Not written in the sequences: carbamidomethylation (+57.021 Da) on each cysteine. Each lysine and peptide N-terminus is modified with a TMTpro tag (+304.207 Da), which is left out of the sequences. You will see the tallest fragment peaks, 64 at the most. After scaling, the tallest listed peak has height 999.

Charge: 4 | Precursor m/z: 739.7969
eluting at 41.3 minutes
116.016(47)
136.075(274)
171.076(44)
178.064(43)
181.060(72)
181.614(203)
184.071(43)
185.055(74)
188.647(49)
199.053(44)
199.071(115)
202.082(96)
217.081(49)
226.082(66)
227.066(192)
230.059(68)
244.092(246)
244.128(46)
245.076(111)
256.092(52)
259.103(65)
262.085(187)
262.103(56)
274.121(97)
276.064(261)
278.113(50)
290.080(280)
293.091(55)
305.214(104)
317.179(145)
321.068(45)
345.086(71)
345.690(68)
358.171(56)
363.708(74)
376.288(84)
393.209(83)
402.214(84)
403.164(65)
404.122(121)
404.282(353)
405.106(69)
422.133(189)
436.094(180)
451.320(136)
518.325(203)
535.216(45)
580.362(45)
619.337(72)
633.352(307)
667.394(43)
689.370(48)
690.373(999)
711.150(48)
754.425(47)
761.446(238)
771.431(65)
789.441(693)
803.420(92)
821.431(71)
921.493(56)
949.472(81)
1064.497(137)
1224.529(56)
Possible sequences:
#1 VNDGVCDCCDGTDEYNSGVICEN (99%)
Modified residues: only the fixed ones; Theoretical neutral mass: 2955.1588 Da; Precursor error: -0.1 ppm; Matched intensity: 73%; Bond coverage: 11 of 22; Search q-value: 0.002; Protein: Glucosidase 2 subunit beta (PRKCSH, P14314); Peptide ends: one end was not made by the enzyme; Order taken from the database: C9-V19, E22-N23
Ions assigned: 136.075 = immonium Y, 184.071 = int. NS-H2O, 199.071 = int. TD-H2O, 202.082 = int. NS, 217.081 = int. TD, 244.092 = y2-H2O, 244.128 = int. SGV, 245.076 = y2-NH3, 259.103 = int. NSG, 262.085 = int. CE-CO, 262.103 = y2, 274.121 = int. IC, 276.064 = int. CD, 278.113 = int. YN, 290.080 = int. CE, 305.214 = tag ion, 321.068 = int. CC, 358.171 = int. NSGV, 376.288 = a1, 403.164 = int. ICE, 404.122 = y3-H2O, 404.282 = b1, 405.106 = y3-NH3, 422.133 = y3, 436.094 = int. CDC, 518.325 = b2, 535.216 = y4, 633.352 = b3, 690.373 = b4, 761.446 = a5, 771.431 = b5-H2O, 789.441 = b5, 949.472 = b6, 1064.497 = b7, 1224.529 = b8

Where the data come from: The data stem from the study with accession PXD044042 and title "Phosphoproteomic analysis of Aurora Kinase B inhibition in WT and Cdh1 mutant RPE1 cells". This sample is of Homo sapiens origin. Peptides were generated by digestion with trypsin. Instrument: Orbitrap Eclipse; fragmentation: HCD.